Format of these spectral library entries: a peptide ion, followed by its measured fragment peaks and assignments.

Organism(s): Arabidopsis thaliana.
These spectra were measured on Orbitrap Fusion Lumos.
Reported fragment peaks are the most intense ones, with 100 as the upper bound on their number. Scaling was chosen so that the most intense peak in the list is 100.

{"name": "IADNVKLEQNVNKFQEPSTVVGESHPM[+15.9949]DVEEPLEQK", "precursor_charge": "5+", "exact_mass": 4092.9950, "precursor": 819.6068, "peaks": [[110.072, 5.73, "immonium H"], [120.081, 5.74, "immonium F"], [129.103, 24.72, "y_1-H2O"], [147.113, 7.77, "y_1"], [157.134, 32.32, "a_2"], [173.129, 10.42, "internal TV-CO"], [185.129, 28.61, "b_2"], [201.124, 16.25, "internal TV"], [230.077, 6.97, "internal DN"], [243.146, 5.78, "internal NK"], [250.119, 8.50], [257.162, 7.21, "y_2-H2O"], [258.145, 14.93, "y_2-NH3"], [268.130, 10.50], [275.172, 17.98, "y_2"], [276.135, 6.71, "internal FQ"], [298.140, 7.04], [301.115, 5.94, "internal ADN"], [386.203, 9.41, "y_3-H2O"], [400.183, 8.81, "internal ADNV"], [404.215, 6.46, "y_3"], [411.162, 6.41, "internal GESH"], [468.246, 8.69, "internal PLEQ"], [496.240, 5.94, "b_5-NH3"], [510.232, 8.54], [513.268, 12.35, "b_5"], [563.299, 10.47, "b_10++"], [614.352, 38.70, "y_5"], [641.363, 6.76, "b_6"], [647.314, 10.08], [665.814, 12.55, "y_11++"], [742.021, 12.18, "y_20+++"], [743.403, 8.97], [754.448, 6.38, "b_7"], [777.854, 10.01, "y_13++"], [778.360, 10.80, "y_13++ isotope"], [782.385, 7.83], [814.068, 6.17], [838.894, 12.05, "y_15-CH4SO++"], [842.375, 6.39, "y_14++"], [842.879, 7.54, "y_14++ isotope"], [843.927, 7.50], [870.892, 92.38, "y_15++"], [871.969, 5.78], [878.773, 5.86], [879.445, 11.00], [883.492, 8.59, "b_8"], [888.428, 16.11, "y_16-CH4SO++"], [890.417, 11.66], [895.442, 6.28], [896.439, 6.95], [911.418, 6.12, "y_16-H2O++"], [915.446, 12.10], [920.426, 100.00, "y_16++"], [927.455, 20.59], [935.987, 52.15, "b_16++"], [937.972, 5.85, "y_17-CH4SO++"], [954.472, 6.70], [962.483, 6.79], [969.483, 10.58], [969.720, 7.48], [969.961, 28.78, "y_17++"], [972.497, 7.09], [973.979, 10.37], [974.222, 9.21], [974.468, 7.94], [978.245, 6.28], [978.479, 27.64], [978.728, 21.79], [987.234, 6.83], [987.476, 9.96], [991.488, 5.98], [991.729, 9.78], [991.985, 14.93], [995.989, 14.67], [996.238, 25.56], [996.488, 36.23], [1011.542, 6.09, "b_9"], [1019.024, 7.53, "b_18-H2O++"], [1019.526, 11.05, "b_18-NH3++"], [1020.484, 20.57, "y_18++"], [1028.033, 5.91, "b_18++"], [1029.151, 6.50], [1045.183, 6.44], [1060.542, 6.52], [1063.999, 12.57, "y_19++"], [1069.553, 22.50, "b_19-H2O++"], [1078.555, 11.21, "b_19++"], [1080.531, 10.96, "y_20-CH4SO++"], [1112.528, 33.13, "y_20++"], [1119.586, 5.74, "b_20-NH3++"], [1125.588, 7.54, "b_10"], [1128.586, 9.03], [1129.102, 6.19], [1152.223, 8.62], [1160.065, 6.31], [1224.675, 6.78], [1266.623, 11.41, "y_11-CH4SO"], [1330.619, 26.39, "y_11"], [1338.705, 6.32, "b_12"]]}
Estimated probability: 99%

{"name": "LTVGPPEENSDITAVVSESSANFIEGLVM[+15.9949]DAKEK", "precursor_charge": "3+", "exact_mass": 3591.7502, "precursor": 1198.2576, "peaks": [[120.081, 13.32, "immonium F"], [127.052, 13.75], [127.087, 34.15, "internal GP-CO"], [129.102, 22.17, "y_1-H2O"], [131.096, 13.70], [136.076, 20.52], [138.055, 18.68], [139.052, 14.84], [147.113, 14.44, "y_1"], [155.082, 29.28, "internal GP"], [169.062, 14.10], [171.113, 13.89, "internal AV"], [187.144, 20.72, "a_2"], [197.128, 29.78, "b_2-H2O"], [201.123, 14.58, "internal TV"], [204.087, 35.61], [205.084, 47.81], [215.139, 38.44, "b_2"], [226.118, 16.14], [251.152, 13.22], [258.145, 28.27, "y_2-H2O"], [296.197, 32.06, "b_3-H2O"], [353.218, 13.90, "b_4-H2O"], [371.230, 30.78, "b_4"], [381.178, 15.34, "internal GPPE"], [404.251, 14.48, "y_3"], [409.237, 13.70], [422.239, 17.25], [475.289, 34.57, "y_4"], [569.290, 14.73], [641.324, 13.83], [668.325, 17.92], [703.845, 34.05], [737.352, 32.83, "y_6"], [741.379, 15.13], [755.383, 17.74, "y_13++"], [762.387, 13.72], [769.305, 15.01], [836.419, 33.04, "y_7"], [877.943, 14.45, "y_16++"], [878.436, 19.88, "y_16++ isotope"], [939.407, 19.74], [942.529, 13.21, "y_9-CH4SO"], [985.976, 21.18, "y_18++"], [988.455, 22.44], [1006.527, 67.96, "y_9"], [1035.505, 15.29, "y_19++"], [1036.006, 21.24, "y_19++ isotope"], [1043.498, 18.45], [1053.521, 27.31], [1069.508, 20.30], [1070.181, 22.66], [1074.852, 100.00], [1085.044, 13.12, "y_20++"], [1085.549, 32.36, "y_20++ isotope"], [1088.531, 19.24], [1093.858, 25.15, "y_31+++"], [1094.189, 74.66, "y_31+++ isotope"], [1120.555, 18.56, "y_21++"], [1126.879, 15.52, "y_32+++"], [1135.570, 57.78, "y_10"], [1137.571, 19.31], [1139.527, 23.48, "b_11"], [1153.539, 23.20], [1155.565, 13.75], [1161.577, 14.50], [1171.078, 16.82, "y_22++"], [1210.564, 21.09], [1227.620, 13.61, "y_23++"], [1235.600, 13.29], [1248.662, 31.94, "y_11"], [1249.649, 26.23, "y_11 isotope"], [1252.606, 27.04, "b_12"], [1310.637, 13.57], [1311.623, 18.31], [1323.622, 14.45], [1328.646, 18.50, "y_25++"], [1335.661, 13.66, "b_13-H2O"], [1385.669, 18.62, "y_26++"], [1395.703, 13.66, "y_12"], [1396.722, 15.50, "y_12 isotope"], [1400.660, 16.58], [1406.679, 14.28, "b_14-H2O"], [1428.189, 13.55], [1441.675, 14.96, "y_27-NH3++"], [1450.697, 23.80], [1506.747, 15.23, "b_15-NH3"], [1509.760, 24.43, "y_13"], [1516.741, 13.54], [1523.746, 14.69, "b_15"], [1531.237, 18.04, "y_29-CH4SO++"], [1554.743, 13.84, "y_29-NH3++"], [1563.256, 50.17, "y_29++"], [1579.772, 20.49, "y_30-CH4SO++"], [1611.773, 42.25, "y_30++"], [1640.289, 19.64, "y_31++"], [1640.783, 50.24, "y_31++ isotope"], [1667.841, 13.56, "y_15"], [1690.818, 14.08], [1754.865, 19.63, "y_16"]]}
Estimated probability: 99%

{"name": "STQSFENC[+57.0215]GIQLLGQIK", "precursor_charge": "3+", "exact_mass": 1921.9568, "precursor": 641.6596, "peaks": [[116.071, 7.82], [120.081, 32.96, "immonium F"], [121.078, 78.71], [129.102, 21.96, "y_1-H2O"], [130.086, 8.00, "y_1-NH3"], [131.096, 14.05], [133.086, 8.58], [136.075, 15.37], [137.073, 8.81], [143.081, 9.45], [143.118, 10.62], [147.113, 23.27, "y_1"], [161.092, 12.01, "a_2"], [161.107, 7.45], [171.076, 10.19, "b_2-H2O"], [171.113, 9.11], [173.128, 13.53], [179.107, 10.05], [185.143, 14.21], [186.087, 10.35], [189.087, 12.02, "b_2"], [189.102, 8.22], [199.180, 16.44], [201.123, 8.78], [203.118, 22.58], [213.138, 8.99], [216.045, 10.92], [219.090, 29.88], [227.175, 10.81], [234.069, 9.48], [237.125, 11.70], [242.150, 14.29], [260.197, 18.82, "y_2"], [299.134, 7.40, "b_3-H2O"], [299.171, 16.72, "internal GIQ"], [317.125, 8.99], [368.154, 10.61], [385.654, 17.83], [391.251, 18.57], [404.177, 8.87, "b_4"], [412.256, 10.53, "internal GIQL"], [417.191, 11.64], [432.180, 10.92], [443.210, 31.64], [445.278, 78.22, "y_4"], [460.231, 8.28], [522.187, 13.05], [555.241, 8.67], [558.361, 60.89, "y_5"], [569.616, 7.86], [569.949, 15.86], [573.262, 21.07], [599.306, 8.56], [609.199, 8.09], [654.328, 18.07], [660.293, 10.66], [661.292, 100.00], [671.449, 63.53, "y_6"], [680.286, 7.99, "b_6"], [711.839, 9.26], [712.340, 13.79], [715.447, 8.39], [725.222, 15.97], [728.358, 13.28], [729.362, 14.18], [747.448, 30.81], [747.864, 32.71], [748.354, 45.41], [755.365, 11.36], [761.358, 78.96], [769.304, 11.04], [770.301, 70.61], [770.475, 8.14], [781.494, 16.39], [782.478, 43.73, "y_7-NH3"], [789.246, 8.26], [793.373, 18.81], [799.425, 8.00], [799.503, 90.48, "y_7"], [804.899, 17.74], [805.398, 28.42], [807.265, 14.88], [809.339, 8.68], [823.402, 8.33], [825.287, 19.17], [841.496, 10.61], [845.410, 8.14], [853.426, 12.54], [853.920, 50.05], [854.419, 72.07], [861.422, 15.53], [884.375, 8.83], [912.586, 10.33, "y_8"], [949.455, 23.50], [969.615, 21.37, "y_9"], [994.358, 10.31, "b_9-NH3"], [1011.385, 13.98, "b_9"], [1042.402, 7.78], [1043.369, 17.94], [1083.512, 9.09]]}
Estimated probability: 99%